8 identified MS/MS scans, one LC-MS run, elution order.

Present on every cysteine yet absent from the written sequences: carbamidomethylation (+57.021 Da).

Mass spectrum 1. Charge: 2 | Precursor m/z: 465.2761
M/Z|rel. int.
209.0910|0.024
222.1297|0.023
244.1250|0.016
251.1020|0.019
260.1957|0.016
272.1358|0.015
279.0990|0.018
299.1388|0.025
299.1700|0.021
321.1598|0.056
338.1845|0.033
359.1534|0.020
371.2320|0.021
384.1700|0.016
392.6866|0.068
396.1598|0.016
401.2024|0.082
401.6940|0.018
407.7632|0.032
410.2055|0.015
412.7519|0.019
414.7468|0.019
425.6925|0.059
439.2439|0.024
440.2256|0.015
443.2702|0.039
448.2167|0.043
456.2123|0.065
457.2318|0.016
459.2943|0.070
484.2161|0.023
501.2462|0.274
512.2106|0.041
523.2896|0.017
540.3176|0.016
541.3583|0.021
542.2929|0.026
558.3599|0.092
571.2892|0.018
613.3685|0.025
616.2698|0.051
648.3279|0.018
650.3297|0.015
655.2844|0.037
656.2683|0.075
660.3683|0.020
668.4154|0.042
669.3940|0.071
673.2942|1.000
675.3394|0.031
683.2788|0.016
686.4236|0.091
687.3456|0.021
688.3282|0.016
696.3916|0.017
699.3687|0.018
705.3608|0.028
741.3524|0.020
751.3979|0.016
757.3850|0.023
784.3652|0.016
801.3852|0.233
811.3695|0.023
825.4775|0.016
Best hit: DKQVAQLK
Certainty: probable, 90%
Explained peaks:
* 244.1250 = b2+
* 260.1957 = y2+
* 371.2320 = y3-NH3+
* 407.7632 = y7++
* 459.2943 = y4+
* 542.2929 = b5+
* 558.3599 = y5+
* 669.3940 = y6-NH3+
* 686.4236 = y6+

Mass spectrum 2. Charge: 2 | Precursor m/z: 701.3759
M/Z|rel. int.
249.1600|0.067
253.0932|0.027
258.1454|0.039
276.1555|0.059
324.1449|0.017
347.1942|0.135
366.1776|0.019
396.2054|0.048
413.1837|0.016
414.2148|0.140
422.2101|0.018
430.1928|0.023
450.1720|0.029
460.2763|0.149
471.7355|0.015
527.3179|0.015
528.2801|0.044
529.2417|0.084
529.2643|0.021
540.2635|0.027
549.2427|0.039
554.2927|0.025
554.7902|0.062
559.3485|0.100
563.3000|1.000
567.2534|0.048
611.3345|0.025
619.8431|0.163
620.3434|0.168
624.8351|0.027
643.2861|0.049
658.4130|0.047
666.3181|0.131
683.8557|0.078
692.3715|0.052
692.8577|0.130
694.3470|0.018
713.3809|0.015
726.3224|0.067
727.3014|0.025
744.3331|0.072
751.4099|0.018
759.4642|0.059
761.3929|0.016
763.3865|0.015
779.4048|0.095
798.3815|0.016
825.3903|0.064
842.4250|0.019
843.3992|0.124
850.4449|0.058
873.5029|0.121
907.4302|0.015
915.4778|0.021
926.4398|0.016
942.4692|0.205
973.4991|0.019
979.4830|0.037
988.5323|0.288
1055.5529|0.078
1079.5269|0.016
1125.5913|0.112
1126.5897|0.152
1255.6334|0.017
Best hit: YLHDNTVVLAEK
Certainty: secure, 99%
Explained peaks:
* 249.1600 = a2+
* 253.0932 = internal HD
* 258.1454 = y2-H2O+
* 276.1555 = y2+
* 347.1942 = y3+
* 366.1776 = internal LHD
* 396.2054 = b3-H2O+
* 414.2148 = b3+
* 430.1928 = internal DNTV
* 460.2763 = y4+
* 471.7355 = b8++
* 528.2801 = b9++
* 529.2417 = b4+
* 554.2927 = y10-H2O++
* 554.7902 = b10-H2O++
* 559.3485 = y5+
* 563.3000 = y10++
* 611.3345 = y11-NH3++
* 619.8431 = y11++
* 620.3434 = y11++ iso1
* 643.2861 = b5+
* 658.4130 = y6+
* 692.3715 = precursor-H2O++
* 692.8577 = precursor-NH3++
* 726.3224 = b6-H2O+
* 727.3014 = b6-NH3+
* 744.3331 = b6+
* 759.4642 = y7+
* 825.3903 = b7-H2O+
* 843.3992 = b7+
* 873.5029 = y8+
* 942.4692 = b8+
* 988.5323 = y9+
* 1055.5529 = b9+
* 1125.5913 = y10+
* 1126.5897 = b10+
* 1255.6334 = b11+

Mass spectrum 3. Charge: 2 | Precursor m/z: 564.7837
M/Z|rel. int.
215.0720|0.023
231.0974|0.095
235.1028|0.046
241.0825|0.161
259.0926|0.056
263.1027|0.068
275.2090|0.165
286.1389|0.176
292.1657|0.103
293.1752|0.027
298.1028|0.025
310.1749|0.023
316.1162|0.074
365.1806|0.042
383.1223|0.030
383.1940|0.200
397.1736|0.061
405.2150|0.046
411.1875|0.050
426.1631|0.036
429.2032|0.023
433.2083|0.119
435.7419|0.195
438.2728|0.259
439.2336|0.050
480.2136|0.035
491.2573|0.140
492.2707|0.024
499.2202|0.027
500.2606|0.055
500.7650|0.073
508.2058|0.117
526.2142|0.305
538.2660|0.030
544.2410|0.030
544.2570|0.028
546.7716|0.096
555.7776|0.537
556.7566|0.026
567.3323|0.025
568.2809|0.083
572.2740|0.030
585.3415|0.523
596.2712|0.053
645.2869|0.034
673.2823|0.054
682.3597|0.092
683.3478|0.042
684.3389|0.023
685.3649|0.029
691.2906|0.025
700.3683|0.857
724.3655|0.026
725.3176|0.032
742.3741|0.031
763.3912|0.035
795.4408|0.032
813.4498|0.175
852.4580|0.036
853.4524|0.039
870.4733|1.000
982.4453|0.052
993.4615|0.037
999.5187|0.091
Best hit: EEGLDFYKK
Certainty: secure, 99%
Explained peaks:
* 231.0974 = a2+
* 241.0825 = b2-H2O+
* 259.0926 = b2+
* 263.1027 = internal DF
* 275.2090 = y2+
* 286.1389 = internal GLD
* 292.1657 = internal YK
* 293.1752 = y4++
* 298.1028 = b3-H2O+
* 316.1162 = b3+
* 411.1875 = b4-H2O+
* 429.2032 = b4+
* 433.2083 = internal GLDF
* 435.7419 = y7++
* 438.2728 = y3+
* 439.2336 = internal FYK
* 491.2573 = y8-H2O++
* 500.2606 = y8++
* 526.2142 = b5-H2O+
* 555.7776 = precursor-H2O++
* 567.3323 = y4-H2O+
* 585.3415 = y4+
* 673.2823 = b6-H2O+
* 682.3597 = y5-H2O+
* 683.3478 = y5-NH3+
* 691.2906 = b6+
* 700.3683 = y5+
* 795.4408 = y6-H2O+
* 813.4498 = y6+
* 852.4580 = y7-H2O+
* 853.4524 = y7-NH3+
* 870.4733 = y7+
* 982.4453 = b8+
* 999.5187 = y8+

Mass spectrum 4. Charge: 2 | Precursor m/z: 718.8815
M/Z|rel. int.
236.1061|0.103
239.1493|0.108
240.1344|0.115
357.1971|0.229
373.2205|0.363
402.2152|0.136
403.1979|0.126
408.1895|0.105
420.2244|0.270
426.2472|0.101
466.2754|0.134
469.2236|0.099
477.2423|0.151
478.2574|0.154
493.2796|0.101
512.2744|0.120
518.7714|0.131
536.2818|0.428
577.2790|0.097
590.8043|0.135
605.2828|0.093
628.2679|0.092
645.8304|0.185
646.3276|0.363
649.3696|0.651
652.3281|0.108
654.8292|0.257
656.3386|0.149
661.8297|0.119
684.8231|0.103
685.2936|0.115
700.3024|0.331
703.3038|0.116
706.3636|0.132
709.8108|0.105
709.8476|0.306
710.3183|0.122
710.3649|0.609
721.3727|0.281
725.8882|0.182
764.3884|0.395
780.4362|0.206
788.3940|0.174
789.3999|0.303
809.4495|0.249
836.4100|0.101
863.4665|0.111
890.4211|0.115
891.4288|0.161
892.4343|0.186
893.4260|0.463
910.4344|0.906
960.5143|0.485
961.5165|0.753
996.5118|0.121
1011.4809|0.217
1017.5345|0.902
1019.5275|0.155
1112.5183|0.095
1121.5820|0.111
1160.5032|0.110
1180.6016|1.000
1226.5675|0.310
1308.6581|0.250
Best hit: KQYGPVDLYPTR
Certainty: secure, 99%
Explained peaks:
* 239.1493 = b2-H2O+
* 240.1344 = b2-NH3+
* 373.2205 = y3+
* 402.2152 = b3-H2O+
* 403.1979 = b3-NH3+
* 420.2244 = b3+
* 477.2423 = b4+
* 536.2818 = y4+
* 590.8043 = y10++
* 645.8304 = y11-H2O++
* 646.3276 = y11-NH3++
* 649.3696 = y5+
* 654.8292 = y11++
* 656.3386 = b6-NH3+
* 710.3649 = precursor-NH3++
* 764.3884 = y6+
* 788.3940 = b7+
* 863.4665 = y7+
* 960.5143 = y8+
* 1017.5345 = y9+
* 1180.6016 = y10+
* 1308.6581 = y11+

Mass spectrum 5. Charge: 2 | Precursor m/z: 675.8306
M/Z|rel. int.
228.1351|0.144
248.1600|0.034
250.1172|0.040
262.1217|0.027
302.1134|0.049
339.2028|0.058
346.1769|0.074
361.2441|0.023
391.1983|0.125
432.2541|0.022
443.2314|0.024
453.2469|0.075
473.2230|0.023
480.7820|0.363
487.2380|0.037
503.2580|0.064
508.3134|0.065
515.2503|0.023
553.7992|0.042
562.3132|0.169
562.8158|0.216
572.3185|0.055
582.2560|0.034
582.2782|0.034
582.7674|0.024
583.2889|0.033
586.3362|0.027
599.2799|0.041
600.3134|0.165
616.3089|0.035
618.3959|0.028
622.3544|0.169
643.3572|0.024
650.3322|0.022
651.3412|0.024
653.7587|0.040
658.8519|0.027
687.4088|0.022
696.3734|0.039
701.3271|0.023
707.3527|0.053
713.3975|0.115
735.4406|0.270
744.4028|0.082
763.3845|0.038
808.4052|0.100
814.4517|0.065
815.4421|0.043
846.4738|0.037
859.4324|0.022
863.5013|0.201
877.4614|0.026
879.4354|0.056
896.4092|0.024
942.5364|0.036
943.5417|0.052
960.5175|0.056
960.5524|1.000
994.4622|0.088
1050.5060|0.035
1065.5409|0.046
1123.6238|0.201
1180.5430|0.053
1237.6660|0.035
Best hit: AVWDATGGLWM[Oxidation]K
Certainty: probable, 90%
Explained peaks:
* 582.2560 = y10-NH3++
* 586.3362 = y5-CH4SO+
* 643.3572 = y6-CH4SO+
* 650.3322 = y5+
* 701.3271 = b7+
* 707.3527 = y6+
* 744.4028 = y7-CH4SO+
* 808.4052 = y7+
* 815.4421 = y8-CH4SO+
* 879.4354 = y8+
* 994.4622 = y9+
* 1180.5430 = y10+
Apparently also in the isolation window: LNYPQINFITK (2+, m/z 675.87): b2+ 228.1351, y2+ 248.1600, y3+ 361.2441, b3+ 391.1983, y4+ 508.3134, b5+ 616.3089, y5+ 622.3544, y6+ 735.4406, y7+ 863.5013, y8+ 960.5524

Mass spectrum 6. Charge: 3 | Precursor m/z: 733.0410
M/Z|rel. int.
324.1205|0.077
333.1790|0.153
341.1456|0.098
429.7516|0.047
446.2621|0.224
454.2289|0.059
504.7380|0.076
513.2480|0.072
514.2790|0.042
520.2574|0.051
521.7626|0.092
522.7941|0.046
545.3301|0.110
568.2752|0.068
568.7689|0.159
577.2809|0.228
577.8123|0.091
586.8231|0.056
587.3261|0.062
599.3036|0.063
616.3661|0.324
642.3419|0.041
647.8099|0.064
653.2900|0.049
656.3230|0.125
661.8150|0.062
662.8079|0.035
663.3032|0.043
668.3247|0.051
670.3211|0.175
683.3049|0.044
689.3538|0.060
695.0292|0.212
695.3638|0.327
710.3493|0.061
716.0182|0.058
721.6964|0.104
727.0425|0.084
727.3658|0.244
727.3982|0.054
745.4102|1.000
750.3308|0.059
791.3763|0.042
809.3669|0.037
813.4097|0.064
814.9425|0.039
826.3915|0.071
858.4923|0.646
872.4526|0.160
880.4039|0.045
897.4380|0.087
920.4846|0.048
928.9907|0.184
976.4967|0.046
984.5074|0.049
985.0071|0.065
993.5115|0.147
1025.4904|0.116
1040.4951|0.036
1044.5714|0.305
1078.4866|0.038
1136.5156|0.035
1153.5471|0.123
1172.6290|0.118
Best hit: NPELDKEAQQWIEAVIGEK
Certainty: secure, 99%
Explained peaks:
* 324.1205 = b3-NH3+
* 333.1790 = y3+
* 341.1456 = b3+
* 429.7516 = y8++
* 446.2621 = y4+
* 454.2289 = b4+
* 504.7380 = b9-NH3++
* 513.2480 = b9++
* 514.2790 = y9-NH3++
* 522.7941 = y9++
* 545.3301 = y5+
* 568.2752 = b10-H2O++
* 568.7689 = b10-NH3++
* 577.2809 = b10++
* 577.8123 = y10-H2O++
* 586.8231 = y10++
* 587.3261 = y10++ iso1
* 616.3661 = y6+
* 642.3419 = y11-NH3++
* 670.3211 = b11++
* 695.0292 = y18+++
* 695.3638 = y18+++ iso1
* 727.0425 = precursor-H2O+++
* 727.3658 = precursor-NH3+++
* 727.3982 = y7-H2O+
* 745.4102 = y7+
* 791.3763 = b13++
* 809.3669 = b7-NH3+
* 814.9425 = y14++
* 826.3915 = b7+
* 858.4923 = y8+
* 872.4526 = y15++
* 880.4039 = b8-NH3+
* 897.4380 = b8+
* 920.4846 = y16-NH3++
* 928.9907 = y16++
* 984.5074 = y17-H2O++
* 985.0071 = y17-NH3++
* 993.5115 = y17++
* 1025.4904 = b9+
* 1044.5714 = y9+
* 1136.5156 = b10-NH3+
* 1153.5471 = b10+
* 1172.6290 = y10+

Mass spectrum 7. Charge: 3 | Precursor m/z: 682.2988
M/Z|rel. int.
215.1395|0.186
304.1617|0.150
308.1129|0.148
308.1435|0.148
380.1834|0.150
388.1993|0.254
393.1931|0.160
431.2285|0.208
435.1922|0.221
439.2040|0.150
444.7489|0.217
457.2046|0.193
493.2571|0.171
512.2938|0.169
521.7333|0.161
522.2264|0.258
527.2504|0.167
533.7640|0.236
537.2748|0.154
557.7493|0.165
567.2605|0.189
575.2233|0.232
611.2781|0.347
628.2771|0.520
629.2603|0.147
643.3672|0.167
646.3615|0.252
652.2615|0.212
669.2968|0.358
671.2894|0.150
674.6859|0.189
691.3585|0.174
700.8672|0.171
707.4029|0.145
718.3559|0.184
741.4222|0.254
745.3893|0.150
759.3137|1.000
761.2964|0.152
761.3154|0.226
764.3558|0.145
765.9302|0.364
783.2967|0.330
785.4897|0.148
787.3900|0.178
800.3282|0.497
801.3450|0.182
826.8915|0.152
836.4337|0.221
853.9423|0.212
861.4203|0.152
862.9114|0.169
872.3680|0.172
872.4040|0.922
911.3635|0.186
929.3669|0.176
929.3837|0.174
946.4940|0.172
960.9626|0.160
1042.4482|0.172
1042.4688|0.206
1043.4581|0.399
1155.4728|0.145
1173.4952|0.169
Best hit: DPNDNLMELMIMSYACK
Certainty: probable, 90%
Explained peaks:
* 457.2046 = internal NDNL
* 628.2771 = y5+
* 652.2615 = b6-NH3+
* 669.2968 = b6+
* 759.3137 = y6+
* 783.2967 = b7-NH3+
* 800.3282 = b7+
* 872.4040 = y7+
* 911.3635 = b8-H2O+
* 929.3669 = b8+
* 1042.4482 = b9+
* 1155.4728 = b10-H2O+
* 1173.4952 = b10+

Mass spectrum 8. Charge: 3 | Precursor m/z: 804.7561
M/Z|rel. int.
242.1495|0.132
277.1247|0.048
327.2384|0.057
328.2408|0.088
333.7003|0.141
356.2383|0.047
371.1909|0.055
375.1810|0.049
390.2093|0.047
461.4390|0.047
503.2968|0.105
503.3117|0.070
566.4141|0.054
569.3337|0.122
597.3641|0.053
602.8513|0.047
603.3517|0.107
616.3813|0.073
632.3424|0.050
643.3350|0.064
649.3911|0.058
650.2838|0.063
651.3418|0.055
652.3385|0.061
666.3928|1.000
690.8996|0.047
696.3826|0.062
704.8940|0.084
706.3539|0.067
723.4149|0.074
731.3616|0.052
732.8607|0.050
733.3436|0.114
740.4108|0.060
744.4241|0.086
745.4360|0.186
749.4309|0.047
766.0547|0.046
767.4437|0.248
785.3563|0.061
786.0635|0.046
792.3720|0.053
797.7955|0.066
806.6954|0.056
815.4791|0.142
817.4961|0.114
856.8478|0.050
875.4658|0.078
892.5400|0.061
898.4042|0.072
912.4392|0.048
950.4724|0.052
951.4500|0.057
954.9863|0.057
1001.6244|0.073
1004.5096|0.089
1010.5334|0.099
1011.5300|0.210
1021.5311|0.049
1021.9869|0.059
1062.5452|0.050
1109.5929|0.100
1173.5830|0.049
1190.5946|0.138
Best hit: GLAIFELMEWIVNETPPSLPR
Certainty: secure, 99%
Explained peaks:
* 242.1495 = b3+
* 333.7003 = y6++
* 569.3337 = y5+
* 666.3928 = y6+
* 696.3826 = y12-NH3++
* 704.8940 = y12++
* 744.4241 = b7+
* 749.4309 = y7-H2O+
* 767.4437 = y7+
* 875.4658 = b8+
* 1004.5096 = b9+
* 1010.5334 = y9+
* 1109.5929 = y10+
* 1190.5946 = b10+

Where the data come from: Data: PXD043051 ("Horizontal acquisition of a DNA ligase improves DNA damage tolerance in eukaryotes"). In terms of species, the sample is from Adineta vaga. Conditions of this sample: material: whole animal soluble protein extract. Protease: trypsin. Instrument for these spectra: timsTOF Pro.